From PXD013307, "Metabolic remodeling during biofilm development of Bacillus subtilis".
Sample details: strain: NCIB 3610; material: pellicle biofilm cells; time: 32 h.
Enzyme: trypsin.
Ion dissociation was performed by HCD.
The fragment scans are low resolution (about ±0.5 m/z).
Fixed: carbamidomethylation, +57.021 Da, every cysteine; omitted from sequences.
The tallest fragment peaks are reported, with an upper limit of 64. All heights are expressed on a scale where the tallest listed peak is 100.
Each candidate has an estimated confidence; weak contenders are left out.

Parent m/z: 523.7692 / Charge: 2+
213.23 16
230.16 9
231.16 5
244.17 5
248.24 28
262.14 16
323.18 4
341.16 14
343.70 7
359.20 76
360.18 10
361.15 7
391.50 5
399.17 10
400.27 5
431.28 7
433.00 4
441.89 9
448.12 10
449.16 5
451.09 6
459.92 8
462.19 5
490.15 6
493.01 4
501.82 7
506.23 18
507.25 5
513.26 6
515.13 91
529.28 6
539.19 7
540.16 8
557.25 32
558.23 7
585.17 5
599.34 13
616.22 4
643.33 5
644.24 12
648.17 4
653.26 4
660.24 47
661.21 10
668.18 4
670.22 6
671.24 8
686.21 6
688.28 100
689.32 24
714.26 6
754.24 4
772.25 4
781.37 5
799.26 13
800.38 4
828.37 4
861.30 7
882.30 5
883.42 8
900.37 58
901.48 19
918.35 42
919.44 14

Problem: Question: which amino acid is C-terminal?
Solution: K, lysine.

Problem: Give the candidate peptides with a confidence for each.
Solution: RIEGTMPDK (98%)

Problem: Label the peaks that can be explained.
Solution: y2-H2O (244.17), y2 (262.14), y3-H2O (341.16), y3 (359.20), y3 isotope (360.18), b3 (399.17), y4 (490.15), precursor-H2O++ (515.13), a5 (529.28), b5-H2O (539.19), b5-NH3 (540.16), b5 (557.25), b5 isotope (558.23), y6 (648.17), b6-H2O (670.22), b6-NH3 (671.24), b6 (688.28), b6 isotope (689.32), b8-H2O (882.30), b8-NH3 (883.42), b8 (900.37), b8 isotope (901.48)